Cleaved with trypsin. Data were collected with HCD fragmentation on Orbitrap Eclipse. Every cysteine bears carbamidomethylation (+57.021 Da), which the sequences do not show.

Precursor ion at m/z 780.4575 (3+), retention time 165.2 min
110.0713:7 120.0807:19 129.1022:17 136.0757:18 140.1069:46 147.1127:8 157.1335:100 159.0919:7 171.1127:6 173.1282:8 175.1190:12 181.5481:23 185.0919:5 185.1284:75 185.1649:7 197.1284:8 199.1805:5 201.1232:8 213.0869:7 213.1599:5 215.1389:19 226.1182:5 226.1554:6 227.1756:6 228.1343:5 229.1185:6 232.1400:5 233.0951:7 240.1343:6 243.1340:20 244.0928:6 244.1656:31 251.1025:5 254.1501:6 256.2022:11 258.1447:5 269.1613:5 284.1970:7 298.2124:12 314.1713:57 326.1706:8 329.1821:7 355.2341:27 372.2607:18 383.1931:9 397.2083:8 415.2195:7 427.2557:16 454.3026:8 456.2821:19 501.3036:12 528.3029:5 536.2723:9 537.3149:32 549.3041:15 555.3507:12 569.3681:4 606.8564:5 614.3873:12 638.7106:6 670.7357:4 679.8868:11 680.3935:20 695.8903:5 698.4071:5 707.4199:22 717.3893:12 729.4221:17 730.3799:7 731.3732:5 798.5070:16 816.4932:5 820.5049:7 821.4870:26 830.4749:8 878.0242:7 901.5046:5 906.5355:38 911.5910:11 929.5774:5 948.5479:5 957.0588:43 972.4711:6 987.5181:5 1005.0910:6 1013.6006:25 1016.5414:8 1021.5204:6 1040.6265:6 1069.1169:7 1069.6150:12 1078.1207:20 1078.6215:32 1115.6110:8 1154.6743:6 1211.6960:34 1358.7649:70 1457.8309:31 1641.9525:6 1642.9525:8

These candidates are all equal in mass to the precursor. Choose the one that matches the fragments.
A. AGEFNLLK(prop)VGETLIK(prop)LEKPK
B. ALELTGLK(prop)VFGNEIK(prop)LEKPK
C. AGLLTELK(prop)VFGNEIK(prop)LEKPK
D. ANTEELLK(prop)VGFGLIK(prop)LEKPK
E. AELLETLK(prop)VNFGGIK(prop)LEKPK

B. b and y ions that find a matching peak: 7 for A, 26 for B, 20 for C, 7 for D and 11 for E.

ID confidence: 90%
Ions assigned: {"y1": 147.1127, "y2": 244.1656, "y3": 372.2607, "y4": 501.3036, "y5": 614.3873, "y6": 798.5070, "y7": 911.5910, "y8": 1040.6265, "y9": 1154.6743, "y10": 1211.6960, "y11": 1358.7649, "y11^2+": 679.8868, "y12": 1457.8309, "y12^2+": 729.4221, "y13": 1641.9525, "y13^2+": 821.4870, "y14^2+": 878.0242, "y15^2+": 906.5355, "y16^2+": 957.0588, "y17^2+": 1013.6006, "y18^2+": 1078.1207, "b2": 185.1284, "b3": 314.1713, "b4": 427.2557, "b5": 528.3029, "b7": 698.4071, "y1-H2O": 129.1022, "y2-H2O": 226.1554, "y3-NH3": 355.2341, "y16-NH3^2+": 948.5479, "y17-NH3^2+": 1005.0910, "y18-H2O^2+": 1069.1169, "y18-NH3^2+": 1069.6150, "b7-H2O": 680.3935, "a2": 157.1335, "GL internal": 171.1127, "LT-H2O internal": 197.1284, "LT internal": 215.1389, "EK-H2O internal": 240.1343, "LE internal": 243.1340, "NE internal": 244.0928, "K(prop)V-CO internal": 256.2022, "EK internal": 258.1447, "K(prop)V internal": 284.1970, "LK(prop) internal": 298.2124, "GLK(prop)V internal": 454.3026, "TGLK(prop) internal": 456.2821, "K(prop)LEK internal": 555.3507, "immonium F": 120.0807, "y18^2+ isotope": 1078.6215, "y13 isotope": 1642.9525}